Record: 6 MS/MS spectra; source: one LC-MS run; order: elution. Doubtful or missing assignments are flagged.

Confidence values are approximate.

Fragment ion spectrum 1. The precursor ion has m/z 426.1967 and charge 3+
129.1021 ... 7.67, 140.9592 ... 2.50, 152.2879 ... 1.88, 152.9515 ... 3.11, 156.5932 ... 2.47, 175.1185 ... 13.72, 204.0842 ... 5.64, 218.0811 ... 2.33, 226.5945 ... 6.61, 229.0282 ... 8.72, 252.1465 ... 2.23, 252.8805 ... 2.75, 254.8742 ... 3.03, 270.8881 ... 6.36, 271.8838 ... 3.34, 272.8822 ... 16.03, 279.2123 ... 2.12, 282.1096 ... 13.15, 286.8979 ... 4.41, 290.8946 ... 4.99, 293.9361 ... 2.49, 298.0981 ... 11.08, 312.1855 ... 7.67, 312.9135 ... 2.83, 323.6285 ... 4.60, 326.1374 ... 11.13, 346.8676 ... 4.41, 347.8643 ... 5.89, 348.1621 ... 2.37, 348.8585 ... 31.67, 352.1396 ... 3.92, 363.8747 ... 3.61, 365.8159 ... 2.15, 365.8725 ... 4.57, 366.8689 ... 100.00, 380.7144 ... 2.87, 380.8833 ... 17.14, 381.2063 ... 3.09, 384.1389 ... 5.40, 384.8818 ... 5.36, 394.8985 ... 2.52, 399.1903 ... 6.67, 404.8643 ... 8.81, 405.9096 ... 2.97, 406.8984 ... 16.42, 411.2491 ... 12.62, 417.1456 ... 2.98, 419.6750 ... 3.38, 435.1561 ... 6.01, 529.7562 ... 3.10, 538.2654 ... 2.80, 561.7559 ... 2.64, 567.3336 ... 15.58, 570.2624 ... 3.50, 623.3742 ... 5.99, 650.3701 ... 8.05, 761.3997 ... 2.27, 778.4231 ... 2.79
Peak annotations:
175.12 → y1
156.59 → y2(2+)
411.25 → y3
567.33 → y5
570.26 → y9(2+)
298.10 → b2
435.16 → b3
218.08 → b3(2+)
282.11 → b4(2+)
384.14 → b6(2+)
650.37 → y6-CH4SO
538.27 → y9-CH4SO(2+)
561.76 → y9-NH3(2+)
417.15 → b3-H2O
404.86 → prec-CH4SO(3+)
Proposed sequence: HC(+57.02)HQM(+15.99)GVVHR
Certainty: secure, 99%
Molecular formula: C51H81N21O14S2; Calculated monoisotopic mass: 1275.5713 Da; Measured neutral mass: 1275.568 Da; Order not fixed by the main ion series: none

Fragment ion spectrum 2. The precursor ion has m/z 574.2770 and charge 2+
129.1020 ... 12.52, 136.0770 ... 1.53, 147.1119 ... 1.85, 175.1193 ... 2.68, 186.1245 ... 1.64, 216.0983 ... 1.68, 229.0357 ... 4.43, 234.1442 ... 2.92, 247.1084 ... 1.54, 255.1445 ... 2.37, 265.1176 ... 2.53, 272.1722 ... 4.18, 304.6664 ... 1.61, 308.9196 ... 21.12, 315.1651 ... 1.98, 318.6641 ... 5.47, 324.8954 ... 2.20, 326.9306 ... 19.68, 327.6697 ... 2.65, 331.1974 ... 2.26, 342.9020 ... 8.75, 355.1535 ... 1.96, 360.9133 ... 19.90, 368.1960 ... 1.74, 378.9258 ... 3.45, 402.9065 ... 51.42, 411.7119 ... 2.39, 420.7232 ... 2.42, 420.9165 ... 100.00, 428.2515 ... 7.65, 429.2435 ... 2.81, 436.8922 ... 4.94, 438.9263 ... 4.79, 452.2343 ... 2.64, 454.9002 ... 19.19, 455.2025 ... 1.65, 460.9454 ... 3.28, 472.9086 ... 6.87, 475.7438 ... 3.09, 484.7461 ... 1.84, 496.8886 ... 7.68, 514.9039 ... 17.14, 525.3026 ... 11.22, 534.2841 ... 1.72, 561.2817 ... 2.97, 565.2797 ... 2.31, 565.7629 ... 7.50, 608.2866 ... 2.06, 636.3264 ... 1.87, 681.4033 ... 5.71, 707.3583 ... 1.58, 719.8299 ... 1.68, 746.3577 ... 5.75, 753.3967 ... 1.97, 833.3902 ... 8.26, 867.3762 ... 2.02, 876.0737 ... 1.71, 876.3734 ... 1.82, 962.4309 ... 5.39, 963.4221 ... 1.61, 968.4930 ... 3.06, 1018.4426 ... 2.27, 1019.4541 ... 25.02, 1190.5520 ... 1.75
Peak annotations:
175.12 → y1
272.17 → y2
561.28 → y4
746.36 → y6
833.39 → y7
962.43 → y8
1019.45 → y9
186.12 → b2
315.17 → b3
255.14 → y2-NH3
565.28 → prec-H2O(2+)
565.76 → prec-NH3(2+)
Proposed sequence: KGESGQSW(+15.99)PR
Certainty: favoured, 75%
Measured neutral mass: 1146.539 Da

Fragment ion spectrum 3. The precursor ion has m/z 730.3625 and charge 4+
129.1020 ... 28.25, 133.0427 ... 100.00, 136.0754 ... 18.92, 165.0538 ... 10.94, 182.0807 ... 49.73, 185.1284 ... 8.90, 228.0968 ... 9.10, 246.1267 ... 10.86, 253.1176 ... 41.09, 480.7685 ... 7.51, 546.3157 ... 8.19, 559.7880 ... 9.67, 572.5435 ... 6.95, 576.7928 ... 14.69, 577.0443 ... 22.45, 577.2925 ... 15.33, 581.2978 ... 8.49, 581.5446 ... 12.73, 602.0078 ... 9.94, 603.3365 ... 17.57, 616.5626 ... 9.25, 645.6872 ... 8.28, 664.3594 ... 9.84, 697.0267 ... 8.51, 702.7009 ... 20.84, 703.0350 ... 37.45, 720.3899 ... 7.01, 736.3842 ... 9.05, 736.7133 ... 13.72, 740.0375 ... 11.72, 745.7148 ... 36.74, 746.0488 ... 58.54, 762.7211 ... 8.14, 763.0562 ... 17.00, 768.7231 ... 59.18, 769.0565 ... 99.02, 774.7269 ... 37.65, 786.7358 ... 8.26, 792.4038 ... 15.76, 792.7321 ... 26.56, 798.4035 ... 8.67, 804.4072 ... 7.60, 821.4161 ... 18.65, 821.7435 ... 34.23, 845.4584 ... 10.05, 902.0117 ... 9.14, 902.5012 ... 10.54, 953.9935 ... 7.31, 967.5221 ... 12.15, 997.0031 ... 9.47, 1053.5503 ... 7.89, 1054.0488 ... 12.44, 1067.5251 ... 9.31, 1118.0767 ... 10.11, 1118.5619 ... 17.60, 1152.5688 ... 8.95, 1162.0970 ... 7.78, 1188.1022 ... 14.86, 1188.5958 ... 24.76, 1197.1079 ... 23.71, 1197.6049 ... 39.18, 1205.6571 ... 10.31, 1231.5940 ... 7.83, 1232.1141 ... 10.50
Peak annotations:
182.08 → y1
253.12 → y2
546.32 → b10(2+)
1205.66 → b11
603.34 → b11(2+)
720.39 → b13(2+)
845.46 → b15(2+)
902.01 → b16(2+)
967.52 → b17(2+)
664.36 → b18(3+)
1053.55 → b19(2+)
702.70 → b19(3+)
1118.08 → b20(2+)
745.71 → b20(3+)
774.73 → b21(3+)
1197.11 → b22(2+)
798.40 → b22(3+)
480.77 → b9-H2O(2+)
1152.57 → b21-H2O(2+)
1188.10 → b22-H2O(2+)
1188.60 → b22-NH3(2+)
133.04 → imm. C(cam)
136.08 → imm. Y
703.04 → b19(3+) isotope
746.05 → b20(3+) isotope
1054.05 → b19(2+) isotope
1197.60 → b22(2+) isotope
Proposed sequence: NSKPVHTTILNPHIHLMGDESAC(+57.02)IAY
Certainty: secure, 99%
Molecular formula: C127H200N36O39S2; Calculated monoisotopic mass: 2917.4215 Da; Measured neutral mass: 2917.421 Da; Order not fixed by the main ion series: N1-L10, P12-H13, I14-H15, C23-I24

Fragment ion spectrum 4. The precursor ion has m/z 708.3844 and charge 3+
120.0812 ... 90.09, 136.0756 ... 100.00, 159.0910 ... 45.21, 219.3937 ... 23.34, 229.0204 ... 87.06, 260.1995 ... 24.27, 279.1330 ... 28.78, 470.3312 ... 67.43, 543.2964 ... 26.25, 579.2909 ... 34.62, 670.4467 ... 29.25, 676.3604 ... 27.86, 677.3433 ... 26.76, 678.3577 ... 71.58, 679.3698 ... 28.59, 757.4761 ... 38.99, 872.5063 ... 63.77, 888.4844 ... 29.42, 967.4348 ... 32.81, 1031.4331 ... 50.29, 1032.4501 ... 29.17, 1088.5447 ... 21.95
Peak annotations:
260.20 → y2
470.33 → y4
670.45 → y6
757.48 → y7
872.51 → y8
579.29 → b5
678.36 → b6
888.48 → b8
136.08 → imm. Y
Proposed sequence: N(+0.98)QVVHVPLEAYDSSLPLIK
Certainty: favoured, 70%
Other contenders: NQ(+0.98)VVHVPLEAYDSSLPLIK [outside chance, 15%]
The doubt is over which residue is modified.
Measured neutral mass: 2122.131 Da

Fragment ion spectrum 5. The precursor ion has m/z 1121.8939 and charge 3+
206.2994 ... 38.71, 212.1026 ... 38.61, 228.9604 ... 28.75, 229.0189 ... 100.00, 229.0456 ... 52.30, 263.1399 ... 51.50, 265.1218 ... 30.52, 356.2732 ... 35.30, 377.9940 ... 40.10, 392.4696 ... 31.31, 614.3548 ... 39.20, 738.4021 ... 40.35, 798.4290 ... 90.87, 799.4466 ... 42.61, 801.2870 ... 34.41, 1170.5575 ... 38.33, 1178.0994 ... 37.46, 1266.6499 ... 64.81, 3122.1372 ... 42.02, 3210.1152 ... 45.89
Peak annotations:
614.35 → y5
798.43 → y7
1266.65 → y11
738.40 → b6
1170.56 → b10
Proposed sequence: HLC(+57.02)TILGDM(+15.99)LVTQALDSPNPEELPSPEQLK picked at isotope +2
Certainty: uncertain, 55%
Measured neutral mass: 3362.660 Da (M+2 peak)

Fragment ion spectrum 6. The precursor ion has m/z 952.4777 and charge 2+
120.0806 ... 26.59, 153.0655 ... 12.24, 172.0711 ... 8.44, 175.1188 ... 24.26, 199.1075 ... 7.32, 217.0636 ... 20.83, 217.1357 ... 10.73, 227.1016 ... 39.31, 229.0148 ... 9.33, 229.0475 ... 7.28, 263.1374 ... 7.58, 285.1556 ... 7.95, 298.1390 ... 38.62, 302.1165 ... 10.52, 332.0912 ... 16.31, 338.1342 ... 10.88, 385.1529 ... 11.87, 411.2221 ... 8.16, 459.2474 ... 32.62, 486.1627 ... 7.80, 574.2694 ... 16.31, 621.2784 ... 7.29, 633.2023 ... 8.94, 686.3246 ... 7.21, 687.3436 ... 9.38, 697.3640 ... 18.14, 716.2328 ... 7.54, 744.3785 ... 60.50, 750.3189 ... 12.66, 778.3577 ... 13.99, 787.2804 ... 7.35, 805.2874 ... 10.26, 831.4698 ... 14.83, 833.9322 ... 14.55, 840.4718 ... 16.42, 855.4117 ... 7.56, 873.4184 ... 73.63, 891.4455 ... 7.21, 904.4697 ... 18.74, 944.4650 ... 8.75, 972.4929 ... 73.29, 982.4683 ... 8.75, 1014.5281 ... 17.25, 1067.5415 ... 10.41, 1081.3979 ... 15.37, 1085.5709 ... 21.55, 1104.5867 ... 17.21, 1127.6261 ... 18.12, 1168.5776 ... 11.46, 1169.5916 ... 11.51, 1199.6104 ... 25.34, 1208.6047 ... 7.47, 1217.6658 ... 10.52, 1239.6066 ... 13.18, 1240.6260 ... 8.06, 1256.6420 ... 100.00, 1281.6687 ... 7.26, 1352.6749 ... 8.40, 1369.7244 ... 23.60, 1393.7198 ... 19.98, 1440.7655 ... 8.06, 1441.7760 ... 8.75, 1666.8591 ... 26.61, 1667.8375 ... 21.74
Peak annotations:
175.12 → y1
904.47 → y7
1067.54 → y8
1168.58 → y9
1281.67 → y10
840.47 → y7-CH4SO
1104.59 → y9-CH4SO
1217.67 → y10-CH4SO
217.14 → a2
120.08 → imm. F
Proposed sequence: MLETFLTYPM(+15.99)FQIPR picked at isotope +1
Certainty: uncertain, 55%
Measured neutral mass: 1902.941 Da (M+1 peak)

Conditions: The biological material was derived from Homo sapiens. Experimental condition: material: frontal cortex; clinical group: Alzheimer's disease. Enzyme: trypsin. The measurements used Orbitrap Eclipse as the mass spectrometer and HCD for fragmentation.